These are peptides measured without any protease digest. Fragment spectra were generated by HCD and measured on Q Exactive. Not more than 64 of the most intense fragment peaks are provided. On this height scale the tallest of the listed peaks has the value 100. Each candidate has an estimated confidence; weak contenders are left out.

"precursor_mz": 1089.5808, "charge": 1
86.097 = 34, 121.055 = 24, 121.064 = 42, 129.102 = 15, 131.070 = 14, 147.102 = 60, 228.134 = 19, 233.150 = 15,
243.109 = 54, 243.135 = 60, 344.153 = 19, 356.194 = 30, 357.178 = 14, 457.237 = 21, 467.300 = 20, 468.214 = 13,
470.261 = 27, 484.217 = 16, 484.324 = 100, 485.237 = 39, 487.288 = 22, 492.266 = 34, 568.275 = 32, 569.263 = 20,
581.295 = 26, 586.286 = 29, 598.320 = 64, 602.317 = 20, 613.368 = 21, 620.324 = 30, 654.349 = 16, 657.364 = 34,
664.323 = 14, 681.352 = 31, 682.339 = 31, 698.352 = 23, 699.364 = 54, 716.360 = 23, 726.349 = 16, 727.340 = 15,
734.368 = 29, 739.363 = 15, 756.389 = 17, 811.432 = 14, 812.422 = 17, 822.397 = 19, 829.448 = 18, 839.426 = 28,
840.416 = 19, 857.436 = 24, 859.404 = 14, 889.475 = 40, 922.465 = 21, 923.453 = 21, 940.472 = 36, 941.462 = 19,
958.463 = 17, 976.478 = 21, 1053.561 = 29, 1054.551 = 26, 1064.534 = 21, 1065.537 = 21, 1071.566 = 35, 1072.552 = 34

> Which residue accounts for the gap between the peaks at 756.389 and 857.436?
Observed 101.047, residue mass 101.048, matched to threonine (T).

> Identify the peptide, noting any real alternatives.
IEINQTGTTL
Match probability: 99%

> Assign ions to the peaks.
* 86.097 = Imm-L/I
* 228.134 = int IN
* 233.150 = y2
* 243.109 = int NQ
* 243.135 = b2
* 344.153 = int NQT
* 356.194 = int INQ
* 357.178 = int EIN
* 457.237 = int INQT
* 470.261 = b4
* 485.237 = int EINQ
* 492.266 = y5
* 581.295 = b5-NH3
* 598.320 = b5
* 602.317 = y6-H2O
* 620.324 = y6
* 681.352 = b6-H2O
* 682.339 = b6-NH3
* 699.364 = b6
* 716.360 = y7-H2O
* 734.368 = y7
* 739.363 = b7-NH3
* 756.389 = b7
* 829.448 = y8-H2O
* 839.426 = b8-H2O
* 840.416 = b8-NH3
* 857.436 = b8
* 940.472 = b9-H2O
* 941.462 = b9-NH3
* 1071.566 = precursor-H2O
* 1072.552 = precursor-NH3

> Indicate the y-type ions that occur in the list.
y2, y5, y6 and y7.

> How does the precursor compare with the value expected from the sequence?
+2.0 ppm, based on a calculated m/z of 1089.5786.

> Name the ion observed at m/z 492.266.
The signal at m/z 492.266 is annotated y5: the last 5 residues (TGTTL), charge 1+.